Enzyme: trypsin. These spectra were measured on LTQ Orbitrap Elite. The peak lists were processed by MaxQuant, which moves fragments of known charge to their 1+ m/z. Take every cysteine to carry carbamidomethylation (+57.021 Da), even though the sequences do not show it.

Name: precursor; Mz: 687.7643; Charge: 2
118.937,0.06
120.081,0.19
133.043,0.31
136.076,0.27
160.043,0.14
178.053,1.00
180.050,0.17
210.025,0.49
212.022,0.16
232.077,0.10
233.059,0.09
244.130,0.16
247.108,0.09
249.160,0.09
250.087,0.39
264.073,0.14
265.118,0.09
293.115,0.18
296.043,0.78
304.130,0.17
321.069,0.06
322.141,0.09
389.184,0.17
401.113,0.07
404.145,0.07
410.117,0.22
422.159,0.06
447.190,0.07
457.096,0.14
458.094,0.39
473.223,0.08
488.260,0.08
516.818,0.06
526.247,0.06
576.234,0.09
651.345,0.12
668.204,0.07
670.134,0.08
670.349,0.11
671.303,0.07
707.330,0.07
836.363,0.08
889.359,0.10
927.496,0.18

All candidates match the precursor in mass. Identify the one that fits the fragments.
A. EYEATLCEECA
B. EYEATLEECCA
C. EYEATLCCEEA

Pick B, EYEATLEECCA. Matching the b and y ions to the spectrum gives 5 for A, 7 for B and 4 for C.

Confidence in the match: 99%
Peak labels: 133.043 is imm. C(cam), 136.076 is imm. Y, 232.077 is y2-H2O, 250.087 is y2, 265.118 is a2, 293.115 is b2, 404.145 is b3-H2O, 410.117 is y3, 422.159 is b3, 473.223 is int. TLEE, 576.234 is b5-H2O, 668.204 is y5, 707.330 is b6, 836.363 is b7